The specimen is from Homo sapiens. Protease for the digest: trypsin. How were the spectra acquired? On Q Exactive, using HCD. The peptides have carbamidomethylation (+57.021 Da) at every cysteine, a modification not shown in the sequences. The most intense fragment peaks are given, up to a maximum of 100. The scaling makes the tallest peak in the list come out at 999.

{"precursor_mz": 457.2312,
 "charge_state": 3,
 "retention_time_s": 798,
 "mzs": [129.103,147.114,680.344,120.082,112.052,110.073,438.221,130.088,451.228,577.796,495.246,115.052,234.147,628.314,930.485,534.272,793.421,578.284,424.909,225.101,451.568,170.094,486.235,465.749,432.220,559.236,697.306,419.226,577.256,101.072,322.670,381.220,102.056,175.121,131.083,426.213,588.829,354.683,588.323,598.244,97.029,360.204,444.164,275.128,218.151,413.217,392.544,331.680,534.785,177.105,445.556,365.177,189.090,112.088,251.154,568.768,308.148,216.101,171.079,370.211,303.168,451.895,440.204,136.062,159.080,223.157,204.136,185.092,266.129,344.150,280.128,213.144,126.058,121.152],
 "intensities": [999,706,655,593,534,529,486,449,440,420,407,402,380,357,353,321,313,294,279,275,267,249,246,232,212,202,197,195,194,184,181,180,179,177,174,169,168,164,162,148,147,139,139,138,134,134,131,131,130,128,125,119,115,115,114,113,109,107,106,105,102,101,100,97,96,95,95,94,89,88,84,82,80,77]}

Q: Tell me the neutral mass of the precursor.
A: 1368.672 Da. Working: subtract the proton mass 1.00728 from the m/z, then multiply by 3.

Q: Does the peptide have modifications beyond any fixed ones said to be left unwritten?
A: No.

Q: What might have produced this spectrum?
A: GGTSHHLGQNFSK
P(correct): 99%

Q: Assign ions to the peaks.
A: y1 +K at 147.114 | y2 +S at 234.147 | y3 +F at 381.220 | y6 +GQN at 680.344 | y7 +L at 793.421 | y8 +H at 930.485 | y8²⁺ at 465.749 | y9²⁺ +H at 534.272 | y10²⁺ +S at 577.796 | y11²⁺ +T at 628.314 | b2 +GG at 115.052 | b3 +T at 216.101 | b6 +SHH at 577.256 | b9²⁺ +LGQ at 438.221 | b10²⁺ +N at 495.246 | b11²⁺ +F at 568.768 | y1-H2O at 129.103 | y1-NH3 at 130.088 | b6-H2O at 559.236 | b6-H2O²⁺ at 280.128 | b8-H2O²⁺ at 365.177 | b10-H2O²⁺ at 486.235 | parent-H2O³⁺ at 451.228 | int(TS-H2O) at 171.079 | int(TS) at 189.090 | int(HL-CO) at 223.157 | int(SH) at 225.101 | int(HL) at 251.154 | int(HH) at 275.128 | int(LGQN) at 413.217 | imm Q at 101.072 | imm H at 110.073 | imm F at 120.082

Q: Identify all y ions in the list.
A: y1, y2, y3, y6, y7, y8, y9, y10 and y11.

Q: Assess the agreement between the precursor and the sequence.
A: Theoretical m/z 457.2251; mass error +13.3 ppm.

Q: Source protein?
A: Bifunctional glutamate/proline--tRNA ligase (EPRS1, P07814), residues 1238 to 1250.

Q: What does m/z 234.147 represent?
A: m/z 234.147 is labelled y2, which refers to the last 2 residues (SK), charge 1+.